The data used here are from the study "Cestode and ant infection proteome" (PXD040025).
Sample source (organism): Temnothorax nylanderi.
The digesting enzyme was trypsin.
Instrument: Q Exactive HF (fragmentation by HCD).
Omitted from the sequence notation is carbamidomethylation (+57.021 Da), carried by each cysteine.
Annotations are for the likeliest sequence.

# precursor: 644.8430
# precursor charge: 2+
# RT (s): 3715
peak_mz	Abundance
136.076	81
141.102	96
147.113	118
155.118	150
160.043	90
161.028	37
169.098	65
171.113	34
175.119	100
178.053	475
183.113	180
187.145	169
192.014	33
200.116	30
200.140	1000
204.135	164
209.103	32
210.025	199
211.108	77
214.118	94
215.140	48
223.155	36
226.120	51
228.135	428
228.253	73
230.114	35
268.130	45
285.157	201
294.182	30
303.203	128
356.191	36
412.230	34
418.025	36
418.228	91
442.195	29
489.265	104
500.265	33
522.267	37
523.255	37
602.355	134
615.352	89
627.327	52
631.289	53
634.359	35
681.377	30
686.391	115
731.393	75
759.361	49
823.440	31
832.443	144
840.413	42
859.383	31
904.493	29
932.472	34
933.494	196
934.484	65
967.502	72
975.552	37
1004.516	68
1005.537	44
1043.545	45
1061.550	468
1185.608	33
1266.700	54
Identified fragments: {"147.11": "y1", "204.14": "y2", "303.20": "y3", "418.23": "y4", "489.27": "y5", "602.36": "y6", "731.39": "y7", "832.44": "y8", "933.49": "y9", "1061.55": "y11", "228.14": "b2", "285.16": "b3", "356.19": "b4", "1043.55": "y11-18", "522.27": "y11-18^2+", "211.11": "b2-17", "268.13": "b3-17", "200.14": "a2", "171.11": "internal LG", "230.11": "internal GAT"}
Possible identities:
1) NLGATTELADVGK, probability 99%
PTMs: none
Formula: C54H93N15O21
Precursor error: +3.4 ppm
Intensity explained: 53%
Backbone bonds with an ion: 11 of 12
Precursor neutral mass: 1287.671 Da